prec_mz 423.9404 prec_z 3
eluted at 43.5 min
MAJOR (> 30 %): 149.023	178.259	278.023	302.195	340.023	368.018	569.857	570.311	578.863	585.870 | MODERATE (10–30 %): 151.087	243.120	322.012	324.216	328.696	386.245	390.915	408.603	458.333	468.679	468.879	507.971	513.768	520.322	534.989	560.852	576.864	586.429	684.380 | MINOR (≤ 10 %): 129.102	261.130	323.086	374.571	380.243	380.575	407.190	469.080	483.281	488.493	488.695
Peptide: VPRSPFKVKVL 0.99
Calculated mass: 1268.7969 Da
Intensity explained: 24%
Backbone bonds with an ion: 5 of 10
Protein: Filamin-A (FLNA, P21333)
Location: 1530-1540
Species: Homo sapiens
Order not fixed by the main ion series: P2-F6, V8-K9
Peak labels: y4+ (458.33), y5+ (586.43), y10++ (585.87), y10+++ (390.92), b6+ (684.38), b9++ (520.32), b10++ (569.86), y10-H2O++ (576.86), b10-H2O++ (560.85)

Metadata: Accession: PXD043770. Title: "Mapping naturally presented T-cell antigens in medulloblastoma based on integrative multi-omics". The sample comes from Homo sapiens. Prep note: protease digestion skipped. Instrument and fragmentation method: Orbitrap Fusion Lumos, CID.